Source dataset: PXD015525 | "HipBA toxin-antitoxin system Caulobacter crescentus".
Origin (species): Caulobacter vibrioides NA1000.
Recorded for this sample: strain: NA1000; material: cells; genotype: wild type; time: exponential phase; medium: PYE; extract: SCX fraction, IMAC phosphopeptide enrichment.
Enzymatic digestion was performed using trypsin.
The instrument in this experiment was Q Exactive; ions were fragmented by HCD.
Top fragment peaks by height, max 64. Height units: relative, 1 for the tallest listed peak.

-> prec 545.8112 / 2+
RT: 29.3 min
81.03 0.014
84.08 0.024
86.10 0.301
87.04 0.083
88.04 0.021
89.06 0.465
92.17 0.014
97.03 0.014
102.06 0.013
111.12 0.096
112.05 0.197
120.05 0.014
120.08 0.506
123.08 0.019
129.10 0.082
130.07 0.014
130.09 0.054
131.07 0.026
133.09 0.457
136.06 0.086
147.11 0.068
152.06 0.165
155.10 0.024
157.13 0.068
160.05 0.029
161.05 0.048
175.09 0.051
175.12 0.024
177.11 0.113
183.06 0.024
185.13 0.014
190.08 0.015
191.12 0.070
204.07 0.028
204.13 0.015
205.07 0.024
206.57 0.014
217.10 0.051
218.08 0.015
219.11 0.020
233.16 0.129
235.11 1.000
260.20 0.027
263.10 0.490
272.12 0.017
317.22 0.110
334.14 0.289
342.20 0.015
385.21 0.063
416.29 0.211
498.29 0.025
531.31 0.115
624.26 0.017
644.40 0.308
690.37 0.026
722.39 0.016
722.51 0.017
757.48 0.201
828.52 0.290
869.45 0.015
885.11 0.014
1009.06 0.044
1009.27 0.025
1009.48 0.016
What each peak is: 84.08 -> immonium K-NH3, 86.10 -> immonium L/I, 88.04 -> a1, 120.08 -> immonium F, 129.10 -> y1-H2O, 130.09 -> y1-NH3, 147.11 -> y1, 157.13 -> AI-CO internal, 185.13 -> AI internal, 191.12 -> FA-CO internal, 219.11 -> FA internal, 235.11 -> a2, 260.20 -> y2, 263.10 -> b2, 272.12 -> DVG internal, 317.22 -> y3, 334.14 -> b3, 342.20 -> IID internal, 385.21 -> IDVG internal, 416.29 -> y4, 531.31 -> y5, 644.40 -> y6, 757.48 -> y7, 828.52 -> y8
Peptide: DFAIIDVGLK (prob. 99%)
Chemical formula: C51H83N11O15 | Monoisotopic mass: 1089.6070 Da | Mass error: +0.8 ppm | Share of listed intensity explained: 64% | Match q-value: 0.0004 | Observed mass: 1089.608 Da